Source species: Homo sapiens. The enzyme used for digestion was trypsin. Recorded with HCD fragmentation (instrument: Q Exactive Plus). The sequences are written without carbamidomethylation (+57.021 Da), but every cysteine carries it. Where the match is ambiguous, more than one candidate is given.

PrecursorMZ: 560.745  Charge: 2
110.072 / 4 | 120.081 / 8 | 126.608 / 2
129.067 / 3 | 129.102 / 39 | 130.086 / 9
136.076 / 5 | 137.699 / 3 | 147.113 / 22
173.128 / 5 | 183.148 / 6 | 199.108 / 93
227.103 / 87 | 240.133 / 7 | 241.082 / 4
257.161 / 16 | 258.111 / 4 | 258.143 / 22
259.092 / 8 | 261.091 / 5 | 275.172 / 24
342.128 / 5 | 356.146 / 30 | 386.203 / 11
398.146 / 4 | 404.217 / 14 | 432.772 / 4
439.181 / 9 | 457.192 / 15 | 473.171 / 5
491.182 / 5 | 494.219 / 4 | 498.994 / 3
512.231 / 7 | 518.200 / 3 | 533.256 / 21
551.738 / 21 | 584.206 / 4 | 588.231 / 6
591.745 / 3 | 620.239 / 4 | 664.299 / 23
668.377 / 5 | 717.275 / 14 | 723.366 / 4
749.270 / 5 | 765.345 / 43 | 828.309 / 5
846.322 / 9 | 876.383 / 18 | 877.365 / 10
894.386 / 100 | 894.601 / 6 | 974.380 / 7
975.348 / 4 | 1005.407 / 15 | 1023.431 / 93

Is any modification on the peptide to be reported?
No, there is none to report.

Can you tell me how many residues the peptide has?
9 residues long.

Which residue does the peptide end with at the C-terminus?
The residue is lysine (K).

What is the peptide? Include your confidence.
PEETMEEQK
Confidence: confident, 99%

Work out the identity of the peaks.
147.113 -> y1, 275.172 -> y2, 404.217 -> y3, 533.256 -> y4, 664.299 -> y5, 765.345 -> y6, 894.386 -> y7, 1023.431 -> y8, 227.103 -> b2, 356.146 -> b3, 457.192 -> b4, 588.231 -> b5, 717.275 -> b6, 846.322 -> b7, 974.380 -> b8, 129.102 -> y1-H2O, 130.086 -> y1-NH3, 257.161 -> y2-H2O, 258.143 -> y2-NH3, 386.203 -> y3-H2O, 876.383 -> y7-H2O, 877.365 -> y7-NH3, 439.181 -> b4-H2O, 828.309 -> b7-H2O, 199.108 -> a2, 551.738 -> prec-H2O++, 241.082 -> int. EE-H2O, 259.092 -> int. EE, 261.091 -> int. ME, 491.182 -> int. EETM